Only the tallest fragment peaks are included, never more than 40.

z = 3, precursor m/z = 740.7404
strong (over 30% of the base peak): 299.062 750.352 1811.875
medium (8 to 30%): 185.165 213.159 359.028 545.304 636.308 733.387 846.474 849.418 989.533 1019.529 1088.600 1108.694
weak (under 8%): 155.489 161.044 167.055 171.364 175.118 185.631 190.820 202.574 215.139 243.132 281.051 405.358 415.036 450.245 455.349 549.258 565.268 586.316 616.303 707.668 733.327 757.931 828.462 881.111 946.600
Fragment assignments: 175.118 y1, 450.245 y3, 565.268 y4, 636.308 y5, 750.352 y6, 849.418 y7, 1019.529 y9, 213.159 b2, 586.316 b6, 733.387 b7, 846.474 b8, 1088.600 b10, 733.327 y6-17, 828.462 b8-18, 185.165 a2, 215.139 internal-IE-28, 243.132 internal-IE
Peptide candidates:
  VISGTQFIIELLGVNADQFR, probability 0.70
  VISGTQFIIEILGVNADQFR, probability 0.25
I/L variants: identical fragment masses.
Measured neutral mass: 2219.199 Da

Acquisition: The sample material stems from Staphylococcus aureus. Sample conditions: extract: insoluble protein fraction, trypsin digest. The proteins were cleaved with trypsin. MS used: Q Exactive.